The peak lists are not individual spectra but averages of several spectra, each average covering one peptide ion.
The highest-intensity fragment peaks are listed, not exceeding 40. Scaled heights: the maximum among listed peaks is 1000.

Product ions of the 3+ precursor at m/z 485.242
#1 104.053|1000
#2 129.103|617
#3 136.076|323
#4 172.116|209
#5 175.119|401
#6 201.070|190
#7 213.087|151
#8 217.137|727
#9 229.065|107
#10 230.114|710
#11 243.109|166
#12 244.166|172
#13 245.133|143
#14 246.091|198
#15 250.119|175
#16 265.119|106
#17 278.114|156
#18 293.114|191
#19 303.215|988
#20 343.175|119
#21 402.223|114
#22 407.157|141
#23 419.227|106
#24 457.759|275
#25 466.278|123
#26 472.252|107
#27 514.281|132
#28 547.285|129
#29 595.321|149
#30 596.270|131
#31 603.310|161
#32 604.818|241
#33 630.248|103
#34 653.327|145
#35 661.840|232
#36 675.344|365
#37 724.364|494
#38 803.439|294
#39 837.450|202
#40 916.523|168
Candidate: MNYEIKQEDKR [99%]
PTMs: none
Share of listed intensity explained: 53%
Cleavages seen: 8 of 10
Fragment annotation:
#1 104.053|1000 "M immonium"
#2 129.103|617 "unknown"
#3 136.076|323 "Y immonium"
#4 172.116|209 "unknown"
#5 175.119|401 "y1"
#6 201.070|190 "unknown"
#7 213.087|151 "unknown"
#8 217.137|727 "unknown"
#9 229.065|107 "b2-NH3"
#10 230.114|710 "unknown"
#11 243.109|166 "unknown"
#12 244.166|172 "unknown"
#13 245.133|143 "unknown"
#14 246.091|198 "b2"
#15 250.119|175 "int. NY-CO"
#16 265.119|106 "int. YE-CO"
#17 278.114|156 "int. NY"
#18 293.114|191 "int. YE"
#19 303.215|988 "y2"
#20 343.175|119 "unknown"
#21 402.223|114 "y6 2+"
#22 407.157|141 "int. NYE"
#23 419.227|106 "unknown"
#24 457.759|275 "unknown"
#25 466.278|123 "unknown"
#26 472.252|107 "unknown"
#27 514.281|132 "y8-H2O 2+"
#28 547.285|129 "y4"
#29 595.321|149 "unknown"
#30 596.270|131 "unknown"
#31 603.310|161 "unknown"
#32 604.818|241 "y9 2+"
#33 630.248|103 "unknown"
#34 653.327|145 "y10-NH3 2+"
#35 661.840|232 "y10 2+"
#36 675.344|365 "y5"
#37 724.364|494 "unknown"
#38 803.439|294 "y6"
#39 837.450|202 "unknown"
#40 916.523|168 "y7"

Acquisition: The sample under study is from Escherichia coli. Fragmentation: HCD.